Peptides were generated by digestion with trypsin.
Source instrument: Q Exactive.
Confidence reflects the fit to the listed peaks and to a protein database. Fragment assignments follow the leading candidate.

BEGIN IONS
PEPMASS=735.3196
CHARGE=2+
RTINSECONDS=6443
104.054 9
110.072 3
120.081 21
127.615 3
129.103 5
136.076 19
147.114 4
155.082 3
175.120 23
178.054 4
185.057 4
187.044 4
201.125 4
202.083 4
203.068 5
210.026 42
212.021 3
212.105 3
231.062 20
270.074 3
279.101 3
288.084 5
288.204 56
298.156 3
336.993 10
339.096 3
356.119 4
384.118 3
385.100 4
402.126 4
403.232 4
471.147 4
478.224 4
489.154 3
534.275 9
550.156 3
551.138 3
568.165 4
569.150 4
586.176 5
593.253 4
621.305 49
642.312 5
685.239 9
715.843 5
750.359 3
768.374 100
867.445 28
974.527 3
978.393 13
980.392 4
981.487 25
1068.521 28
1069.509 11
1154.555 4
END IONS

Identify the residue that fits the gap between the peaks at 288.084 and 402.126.
With a residue mass of 114.043, asparagine (N) matches the gap of 114.042.

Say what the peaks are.
175.12 y1; 288.20 y2; 403.23 y3; 534.28 y4; 621.31 y5; 768.37 y6; 867.45 y7; 981.49 y8; 1068.52 y9; 231.06 b2; 288.08 b3; 402.13 b4; 489.15 b5; 750.36 y6-H2O; 270.07 b3-H2O; 384.12 b4-H2O; 385.10 b4-NH3; 471.15 b5-H2O; 586.18 b6-NH3; 685.24 b7-NH3; 203.07 a2; 202.08 NS internal; 104.05 immonium M; 120.08 immonium F

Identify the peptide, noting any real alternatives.
DDGNSNVFSMDLR [0.99]

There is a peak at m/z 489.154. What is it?
m/z 489.154 is labelled b5, which refers to the first 5 residues (DDGNS), charge 1+.

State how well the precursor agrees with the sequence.
Using the theoretical m/z of 735.3199, one obtains an error of -0.4 ppm.